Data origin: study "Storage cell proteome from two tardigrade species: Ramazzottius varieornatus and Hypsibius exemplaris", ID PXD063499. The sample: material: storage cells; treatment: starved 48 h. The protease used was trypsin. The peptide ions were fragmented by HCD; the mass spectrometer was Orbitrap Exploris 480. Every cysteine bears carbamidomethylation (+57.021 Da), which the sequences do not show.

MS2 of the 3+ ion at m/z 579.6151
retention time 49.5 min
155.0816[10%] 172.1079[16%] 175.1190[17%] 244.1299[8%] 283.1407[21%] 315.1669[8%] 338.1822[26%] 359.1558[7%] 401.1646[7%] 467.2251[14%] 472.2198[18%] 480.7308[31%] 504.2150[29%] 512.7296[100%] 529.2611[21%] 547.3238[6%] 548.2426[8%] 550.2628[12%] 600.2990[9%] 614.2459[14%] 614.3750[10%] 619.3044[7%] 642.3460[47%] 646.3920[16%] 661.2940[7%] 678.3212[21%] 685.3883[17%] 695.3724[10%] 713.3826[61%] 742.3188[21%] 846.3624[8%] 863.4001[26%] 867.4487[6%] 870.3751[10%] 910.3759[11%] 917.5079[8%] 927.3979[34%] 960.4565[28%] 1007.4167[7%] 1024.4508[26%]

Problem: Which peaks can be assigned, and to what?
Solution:
175.1190	y1 +R
338.1822	y2 +Y
467.2251	y3 +E
742.3188	y5 +QM[Oxidation]
870.3751	y6 +Q
927.3979	y7 +G
1024.4508	y8 +P
512.7296	y8^2
548.2426	y9^2 +A
244.1299	b2 +KD
359.1558	b3 +D
529.2611	b5 +LG
642.3460	b6 +L
713.3826	b7 +A
867.4487	b9 +PG
550.2628	y4-CH4SO
678.3212	y5-CH4SO
863.4001	y7-CH4SO
910.3759	y7-NH3
960.4565	y8-CH4SO
1007.4167	y8-NH3
480.7308	y8-CH4SO^2
504.2150	y8-NH3^2
695.3724	b7-H2O
685.3883	a7
155.0816	int. PG
283.1407	int. PGQ
401.1646	int. DDLG

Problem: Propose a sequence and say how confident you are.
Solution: KDDLGLAPGQQM[Oxidation]EYR (firm, 99%)

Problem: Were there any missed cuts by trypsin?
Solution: Missed after K1; count 1.

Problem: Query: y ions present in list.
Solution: y1, y2, y3, y5, y6, y7, y8 and y9.

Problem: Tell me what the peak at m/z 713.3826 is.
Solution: Peak at m/z 713.3826, assigned b7: the first 7 residues (KDDLGLA), charge 1+.

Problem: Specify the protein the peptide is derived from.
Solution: Plectin/eS10 N-terminal domain-containing protein (RvY_09258-1, A0A1D1VAY3, Ramazzottius varieornatus), residues 130 to 144.